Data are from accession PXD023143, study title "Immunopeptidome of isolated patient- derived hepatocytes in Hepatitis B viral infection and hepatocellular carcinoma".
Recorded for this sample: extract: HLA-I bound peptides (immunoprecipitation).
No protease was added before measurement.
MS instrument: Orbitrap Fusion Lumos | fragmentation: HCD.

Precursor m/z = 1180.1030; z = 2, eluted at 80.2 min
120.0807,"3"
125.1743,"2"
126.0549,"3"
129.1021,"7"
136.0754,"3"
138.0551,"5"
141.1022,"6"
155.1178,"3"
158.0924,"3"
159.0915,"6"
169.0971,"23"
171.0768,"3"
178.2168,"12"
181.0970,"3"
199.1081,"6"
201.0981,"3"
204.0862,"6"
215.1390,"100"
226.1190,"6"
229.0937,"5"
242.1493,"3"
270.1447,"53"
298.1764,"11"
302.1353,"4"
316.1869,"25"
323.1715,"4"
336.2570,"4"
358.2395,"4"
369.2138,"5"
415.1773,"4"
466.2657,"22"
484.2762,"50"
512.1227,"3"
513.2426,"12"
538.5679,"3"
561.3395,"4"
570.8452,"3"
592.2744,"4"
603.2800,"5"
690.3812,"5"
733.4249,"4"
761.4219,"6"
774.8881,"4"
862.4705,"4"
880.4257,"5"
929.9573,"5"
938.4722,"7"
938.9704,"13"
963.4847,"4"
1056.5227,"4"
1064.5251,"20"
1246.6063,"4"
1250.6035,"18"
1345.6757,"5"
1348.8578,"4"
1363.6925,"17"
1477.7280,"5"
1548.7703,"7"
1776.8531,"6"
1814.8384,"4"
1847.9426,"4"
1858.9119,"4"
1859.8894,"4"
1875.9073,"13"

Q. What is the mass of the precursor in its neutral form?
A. Result 2358.191 Da; calc: (m/z − 1.00728) × 2.

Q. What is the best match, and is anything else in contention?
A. KLFATEATSDWLNANNVPATPV, probability 99%

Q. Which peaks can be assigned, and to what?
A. 215.14 [y(2)+] | 270.14 [PAT internal] | 484.28 [y(5)+] | 316.19 [y(3)+] | 169.10 [PA internal] | 466.27 [y(5)-H2O+] | 1064.53 [b(10)+] | 1250.60 [b(11)+] | 1363.69 [b(12)+] | 1875.91 [b(17)+] | 938.97 [b(17)++ iso1] | 298.18 [y(3)-H2O+] | 938.47 [b(17)++] | 1548.77 [b(14)+] | 761.42 [b(7)+] | 1776.85 [b(16)+] | 141.10 [PA-CO internal] | 199.11 [TP internal] | 159.09 [imm(W)] | 1477.73 [b(13)+] | 229.09 [NN internal] | 1345.68 [b(12)-H2O+] | 880.43 [b(16)-NH3++] | 929.96 [b(17)-NH3++] | 369.21 [y(4)-H2O+] | 690.38 [b(6)+] | 862.47 [b(8)+] | 733.42 [a(7)+] | 774.89 [b(14)++] | 1858.91 [b(17)-NH3+] | 561.34 [b(5)+] | 302.14 [ATE internal] | 181.10 [TP-H2O internal] | 201.10 [NN-CO internal] | 120.08 [imm(F)]

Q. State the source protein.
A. Carbamoyl-phosphate synthase [ammonia], mitochondrial (CPS1, P31327), residues 1387 to 1408.